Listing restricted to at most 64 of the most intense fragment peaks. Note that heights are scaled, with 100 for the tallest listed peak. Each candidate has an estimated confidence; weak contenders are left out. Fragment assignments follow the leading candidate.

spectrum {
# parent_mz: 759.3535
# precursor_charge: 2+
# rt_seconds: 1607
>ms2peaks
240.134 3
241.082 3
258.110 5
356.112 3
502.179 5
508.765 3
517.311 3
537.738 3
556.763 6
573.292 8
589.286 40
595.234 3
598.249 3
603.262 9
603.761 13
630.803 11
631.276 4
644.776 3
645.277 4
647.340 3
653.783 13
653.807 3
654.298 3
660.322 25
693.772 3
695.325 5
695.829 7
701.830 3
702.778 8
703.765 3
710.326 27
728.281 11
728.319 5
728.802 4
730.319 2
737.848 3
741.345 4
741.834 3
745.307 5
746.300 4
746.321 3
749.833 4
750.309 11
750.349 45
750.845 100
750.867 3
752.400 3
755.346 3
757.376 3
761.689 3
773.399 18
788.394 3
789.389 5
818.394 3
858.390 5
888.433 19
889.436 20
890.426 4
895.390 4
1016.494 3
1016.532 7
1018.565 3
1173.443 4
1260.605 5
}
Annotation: 589.286 [y5], 660.322 [y6 +A], 773.399 [y7 +L], 888.433 [y8 +D], 1016.532 [y9 +K], 508.765 [y9^2], 573.292 [y10^2 +E], 1260.605 [y11 +D], 630.803 [y11^2], 695.325 [y12^2 +E], 258.110 [b2 +QE], 502.179 [b4 +DE], 745.307 [b6 +KD], 858.390 [b7 +L], 241.082 [b2-NH3], 356.112 [b3-NH3], 728.281 [b6-NH3], 750.349 [precursor-H2O^2], 750.845 [precursor-NH3^2], 695.829 [y12^2 13C], 889.436 [y8 13C]
Candidate sequences:
- QEDEKDLAGWNGR [confident]
PTMs: none
Explained intensity: 63%
Protein match: Synaptogyrin (BJG266_LOCUS45865, A0A815GD34)
Location: 129-141
Precursor neutral mass: 1516.692 Da
Order taken from the database: G9-R13

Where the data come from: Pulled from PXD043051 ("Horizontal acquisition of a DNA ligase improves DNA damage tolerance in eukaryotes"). Species sampled: Adineta vaga. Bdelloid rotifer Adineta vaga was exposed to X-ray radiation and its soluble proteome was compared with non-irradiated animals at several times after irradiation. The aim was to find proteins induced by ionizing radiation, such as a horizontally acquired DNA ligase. Recorded for this sample: material: whole animal soluble protein extract. Proteolytic enzyme: trypsin. Data were collected on timsTOF Pro.